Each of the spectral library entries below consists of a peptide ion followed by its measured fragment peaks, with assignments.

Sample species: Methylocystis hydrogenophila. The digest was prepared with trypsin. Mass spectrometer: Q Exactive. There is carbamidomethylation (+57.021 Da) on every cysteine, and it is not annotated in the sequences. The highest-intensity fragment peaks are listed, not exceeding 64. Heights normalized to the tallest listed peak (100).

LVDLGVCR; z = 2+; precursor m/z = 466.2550
69.295 = 1
69.299 = 2
70.066 = 19
72.082 = 43 [immonium V]
84.045 = 2
84.081 = 6
86.097 = 100 [immonium L/I]
102.055 = 3
104.053 = 11
106.049 = 3
110.072 = 7
120.081 = 7
127.051 = 2
129.103 = 11
130.086 = 5
133.043 = 5 [immonium C(cam)]
136.076 = 4
147.112 = 6
157.134 = 2
158.101 = 6
160.096 = 3
175.119 = 11 [y1]
177.102 = 2
183.113 = 1
185.165 = 96 [a2]
201.123 = 16 [DL-CO internal]
203.121 = 12
205.116 = 6
206.100 = 2
213.160 = 27 [b2]
215.102 = 1 [VD internal]
218.060 = 2
226.155 = 2
229.119 = 5 [DL internal]
231.096 = 4
232.140 = 5
251.122 = 3
272.135 = 2
286.139 = 2 [DLG internal]
306.670 = 1
318.123 = 7 [y2-NH3]
328.187 = 20 [b3]
330.672 = 1
335.149 = 4 [y2]
361.183 = 3
365.129 = 2
385.209 = 2 [VDLG internal]
434.218 = 3 [y3]
474.270 = 1
475.271 = 2
491.239 = 32 [y4]
558.271 = 1
573.357 = 2
582.256 = 2
582.760 = 4
604.324 = 29 [y5]
611.326 = 3
671.356 = 2
701.338 = 2 [y6-H2O]
702.395 = 4
719.350 = 84 [y6]
727.356 = 1
798.393 = 1
818.417 = 9 [y7]
Conf.: firm, 99%

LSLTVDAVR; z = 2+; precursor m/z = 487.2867
70.066 = 3
72.081 = 5 [immonium V]
75.056 = 2
86.097 = 100 [immonium L/I]
110.072 = 3
115.087 = 1
120.081 = 4
125.107 = 2
129.066 = 1
129.103 = 1
136.076 = 1
142.122 = 1
143.118 = 1
155.118 = 3
157.134 = 2
158.093 = 1 [y1-NH3]
169.061 = 1
173.128 = 24 [a2]
175.119 = 8 [y1]
183.113 = 4 [b2-H2O]
185.129 = 1
186.088 = 1
187.144 = 5 [LT-CO internal]
197.129 = 2 [LT-H2O internal]
200.103 = 1
201.123 = 21 [b2]
215.139 = 6 [LT internal]
274.187 = 1 [y2]
280.163 = 1 [y5 2+]
284.160 = 2 [SLT-H2O internal]
296.197 = 8 [b3-H2O]
302.171 = 2 [SLT internal]
314.206 = 1 [b3]
345.224 = 12 [y3]
378.224 = 3 [y7-H2O 2+]
383.228 = 1
397.244 = 2 [b4-H2O]
406.729 = 2
415.256 = 2 [b4]
421.740 = 4 [y8-H2O 2+]
460.251 = 15 [y4]
478.283 = 1 [prec-H2O 2+]
539.828 = 5
559.320 = 23 [y5]
561.300 = 2
596.371 = 2
660.367 = 43 [y6]
670.352 = 1
755.443 = 2 [y7-H2O]
773.451 = 24 [y7]
842.472 = 3 [y8-H2O]
860.483 = 22 [y8]
870.469 = 2
Conf.: firm, 99%